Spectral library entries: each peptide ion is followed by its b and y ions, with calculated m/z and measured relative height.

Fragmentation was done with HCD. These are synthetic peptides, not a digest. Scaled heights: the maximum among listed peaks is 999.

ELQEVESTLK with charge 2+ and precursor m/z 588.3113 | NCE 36
(147.113 330) y1
(243.134 120) b2
(260.197 350) y2
(338.697 30) y6 2+
(361.245 260) y3
(371.193 130) b3
(403.219 30) y7 2+
(448.277 789) y4
(500.235 20) b4
(577.319 999) y5
(676.388 849) y6
(805.430 919) y7
(933.489 420) y8

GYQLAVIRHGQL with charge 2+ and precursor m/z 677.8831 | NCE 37
(221.092 310) b2
(349.151 430) b3
(454.241 110) y4
(462.235 140) b4
(533.272 80) b5
(610.342 220) y5
(723.426 350) y6
(822.494 400) y7
(893.532 999) y8
(901.525 70) b8
(1006.616 450) y9
(1134.674 70) y10

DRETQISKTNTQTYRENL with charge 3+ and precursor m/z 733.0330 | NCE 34
(132.102 50) y1
(246.145 30) y2
(272.135 100) b2
(315.646 60) b5 2+
(401.178 120) b3
(415.704 60) b7 2+
(462.233 20) y7 2+
(502.226 220) b4
(512.757 110) y8 2+
(530.275 310) b9 2+
(531.289 240) y4
(569.778 30) y9 2+
(587.297 120) b10 2+
(620.302 60) y10 2+
(630.284 999) b5
(637.820 60) b11 2+
(694.352 330) y5
(701.850 30) b12 2+
(727.865 50) y12 2+
(743.368 799) b6
(752.374 20) b13 2+
(795.400 789) y6
(830.400 659) b7
(848.437 140) y14 2+
(911.956 30) b15 2+
(923.458 569) y7
(958.495 400) b8
(963.482 30) y16 2+
(976.477 20) b16 2+
(1024.506 539) y8
(1033.499 40) b17 2+
(1041.532 40) y17 2+
(1059.543 40) b9
(1138.549 519) y9
(1173.586 40) b10
(1239.596 420) y10
(1367.691 80) y11
(1454.723 60) y12

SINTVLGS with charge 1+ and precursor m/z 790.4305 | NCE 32
(201.123 454) b2
(315.166 726) b3
(416.214 999) b4
(515.282 254) b5
(628.366 127) b6

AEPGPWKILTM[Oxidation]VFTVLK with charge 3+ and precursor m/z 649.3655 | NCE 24
(201.087 261) b2
(706.450 43) y6
(796.468 130) y13 2+
(824.978 174) y14 2+
(873.505 999) y15 2+

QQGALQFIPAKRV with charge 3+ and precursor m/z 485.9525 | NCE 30
(118.086 40) y1
(257.124 30) b2
(274.187 20) y2
(285.690 220) y5 2+
(342.232 20) y6 2+
(385.183 20) b4
(402.282 20) y3
(415.766 20) y7 2+
(473.319 50) y4
(479.795 80) y8 2+
(498.267 40) b5
(536.337 80) y9 2+
(570.372 999) y5
(571.856 30) y10 2+
(600.367 180) y11 2+
(626.326 70) b6
(683.456 100) y6
(773.394 50) b7
(830.525 130) y7
(958.583 20) y8

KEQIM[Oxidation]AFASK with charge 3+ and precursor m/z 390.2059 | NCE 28
(147.113 220) y1
(193.605 10) b3 2+
(226.629 60) y4 2+
(234.145 509) y2
(258.145 90) b2
(262.147 10) y5 2+
(305.182 659) y3
(323.665 210) b5 2+
(335.665 40) y6 2+
(359.184 20) b6 2+
(386.203 390) b3
(392.207 70) y7 2+
(452.250 460) y4
(499.287 999) b4
(523.287 839) y5
(646.323 90) b5
(670.323 130) y6
(717.360 110) b6
(783.407 20) y7

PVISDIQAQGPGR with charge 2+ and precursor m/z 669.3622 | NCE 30
(175.119 20) y1
(197.128 969) b2
(310.213 200) b3
(329.193 60) y3
(386.215 210) y4
(397.245 70) b4
(512.271 230) b5
(514.273 120) y5
(571.302 30) y11 2+
(585.310 260) y6
(625.356 40) b6
(713.369 350) y7
(753.414 40) b7
(824.451 20) b8
(826.453 340) y8
(941.480 290) y9
(952.510 20) b9
(1028.512 999) y10
(1141.596 999) y11
(1240.664 120) y12

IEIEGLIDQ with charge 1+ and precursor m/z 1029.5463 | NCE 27
(243.134 230) b2
(262.103 190) y2
(356.218 150) b3
(375.187 80) y3
(485.261 120) b4
(542.282 809) b5
(655.366 999) b6
(674.336 110) y6
(768.450 170) b7
(787.420 80) y7
(883.477 160) b8

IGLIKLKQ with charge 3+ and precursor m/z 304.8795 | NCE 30
(147.076 799) y1
(171.113 450) b2
(258.679 60) y4 2+
(275.171 749) y2
(284.197 190) b3
(315.221 250) y5 2+
(371.763 110) y6 2+
(388.255 509) y3
(400.274 240) y7 2+
(516.350 999) y4
(525.376 290) b5
(629.434 460) y5

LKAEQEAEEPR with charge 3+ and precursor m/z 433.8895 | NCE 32
(136.589 30) y2 2+
(175.119 130) y1
(242.186 70) b2
(272.172 999) y2
(285.666 20) b5 2+
(301.151 10) y5 2+
(313.223 30) b3
(350.187 30) b6 2+
(401.214 210) y3
(442.266 30) b4
(530.257 599) y4
(570.325 60) b5
(593.789 40) y10 2+
(601.294 420) y5
(699.367 90) b6
(730.337 110) y6
(770.404 20) b7
(858.395 10) y7
(987.438 10) y8
(1058.475 10) y9

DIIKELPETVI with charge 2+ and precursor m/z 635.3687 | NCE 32
(132.102 295) y1
(229.118 563) b2
(231.170 525) y2
(332.218 51) y3
(342.202 205) b3
(405.242 90) b7 2+
(469.763 64) b8 2+
(470.297 77) b4
(520.287 115) b9 2+
(558.313 243) y5
(599.340 333) b5
(712.424 999) b6
(809.477 38) b7
(928.535 38) y8
(938.519 282) b8
(1039.567 346) b9
(1041.619 38) y9
(1138.635 38) b10